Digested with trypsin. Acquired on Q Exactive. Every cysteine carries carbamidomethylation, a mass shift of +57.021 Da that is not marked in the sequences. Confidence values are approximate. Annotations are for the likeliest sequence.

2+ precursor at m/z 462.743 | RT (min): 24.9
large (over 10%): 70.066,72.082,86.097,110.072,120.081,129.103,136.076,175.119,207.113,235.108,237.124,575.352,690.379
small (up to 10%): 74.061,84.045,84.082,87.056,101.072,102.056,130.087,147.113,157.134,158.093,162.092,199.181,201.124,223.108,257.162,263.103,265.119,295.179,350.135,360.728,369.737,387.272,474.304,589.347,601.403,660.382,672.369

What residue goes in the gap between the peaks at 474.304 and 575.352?
The peaks are 101.048 apart, matching threonine (T) with residue mass 101.048.

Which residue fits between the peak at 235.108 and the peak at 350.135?
It works out to 115.027, which fits aspartate (D) (residue mass 115.027).

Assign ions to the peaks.
imm. V 72.082; imm. T 74.061; imm. L/I 86.097; imm. F 120.081; y1-NH3 158.093; y1 175.119; internal SL 201.124; a2 207.113; b2 235.108; y2-NH3 257.162; internal FD 263.103; b3 350.135; y3 387.272; y4 474.304; y5 575.352; y6-H2O 672.369; y6 690.379

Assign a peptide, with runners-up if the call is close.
{"SFDTSLVR": "almost certain"}

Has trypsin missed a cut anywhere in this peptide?
It has none.

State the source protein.
Renin receptor (Atp6ap2, Q9CYN9), residues 269 to 276.

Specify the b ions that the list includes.
b2 and b3.